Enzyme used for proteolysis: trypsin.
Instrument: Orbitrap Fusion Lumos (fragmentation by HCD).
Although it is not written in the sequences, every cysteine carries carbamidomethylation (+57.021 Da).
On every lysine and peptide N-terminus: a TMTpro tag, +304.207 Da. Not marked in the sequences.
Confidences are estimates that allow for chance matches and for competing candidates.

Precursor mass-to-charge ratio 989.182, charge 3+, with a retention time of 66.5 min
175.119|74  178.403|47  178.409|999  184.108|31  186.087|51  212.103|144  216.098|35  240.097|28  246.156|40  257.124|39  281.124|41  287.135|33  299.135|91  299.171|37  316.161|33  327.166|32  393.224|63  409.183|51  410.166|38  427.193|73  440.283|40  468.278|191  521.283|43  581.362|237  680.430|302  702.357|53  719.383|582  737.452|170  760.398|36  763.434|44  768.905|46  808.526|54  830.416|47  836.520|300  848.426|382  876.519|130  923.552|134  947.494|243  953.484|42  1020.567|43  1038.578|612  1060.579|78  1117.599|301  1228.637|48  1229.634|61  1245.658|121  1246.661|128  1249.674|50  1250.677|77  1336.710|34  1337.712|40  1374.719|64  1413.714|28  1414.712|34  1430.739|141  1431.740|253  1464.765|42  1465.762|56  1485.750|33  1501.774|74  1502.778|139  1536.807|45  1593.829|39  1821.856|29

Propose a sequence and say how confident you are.
YLVGVSDPNSQAGQQGLVEPTQFAR [almost certain]

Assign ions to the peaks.
b7 at 1038.578, y6 at 719.383, y7 at 848.426, b3 at 680.430, y10 at 1117.599, b5 at 836.520, y8 at 947.494, b2 at 581.362, b1 at 468.278, b4 at 737.452, int. PN at 212.103, y13 at 1430.739, b6 at 923.552, y11 13C at 1246.661, y11 at 1245.658, int. PNS at 299.135, y9 at 1060.579, y14 at 1501.774, y1 at 175.119, int. PNSQ at 427.193, y3 at 393.224, y11-NH3 13C at 1229.634, b11 13C at 1465.762, a5 at 808.526, y6-NH3 at 702.357, int. GQ at 186.087, b9 at 1249.674, y11-NH3 at 1228.637, y7-H2O at 830.416, y4 at 521.283, b7-H2O at 1020.567, b11 at 1464.765, int. PNS-H2O at 281.124, y2 at 246.156, a1 at 440.283, b10 13C at 1337.712, int. QQ at 257.124, int. QGL at 299.171, int. SQ at 216.098, y13-NH3 13C at 1414.712, b10 at 1336.710, int. SQA at 287.135, int. PTQ at 327.166, int. PN-CO at 184.108, y13-NH3 at 1413.714